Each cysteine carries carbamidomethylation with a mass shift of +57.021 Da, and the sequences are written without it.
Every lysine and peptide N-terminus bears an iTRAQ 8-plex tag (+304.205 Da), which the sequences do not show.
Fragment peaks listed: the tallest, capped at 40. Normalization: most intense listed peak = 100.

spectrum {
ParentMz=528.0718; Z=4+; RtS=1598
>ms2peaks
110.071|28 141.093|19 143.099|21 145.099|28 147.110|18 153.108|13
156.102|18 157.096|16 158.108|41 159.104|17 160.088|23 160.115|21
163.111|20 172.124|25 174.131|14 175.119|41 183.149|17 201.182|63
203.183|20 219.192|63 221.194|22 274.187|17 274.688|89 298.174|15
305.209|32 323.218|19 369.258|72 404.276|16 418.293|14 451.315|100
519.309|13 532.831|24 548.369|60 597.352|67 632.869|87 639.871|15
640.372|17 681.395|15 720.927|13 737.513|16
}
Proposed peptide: KPTEEAPISPK, uncertain / KPTEEAPLSPK, uncertain
I/L variants: identical fragment masses.
Annotation (first sequence): y2++ (274.688); internal PIS (298.174); cleaved tag (305.209); b1++ (369.258); y1 (451.315); b4++ (532.831); y2 (548.369); b5++ (597.352); b6++ (632.869); b7++ (681.395); b1 (737.513)

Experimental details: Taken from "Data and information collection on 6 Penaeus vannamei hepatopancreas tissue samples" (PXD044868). The sample material stems from Penaeus vannamei. Enzymatic digestion was performed using trypsin. Instrument = Q Exactive HF.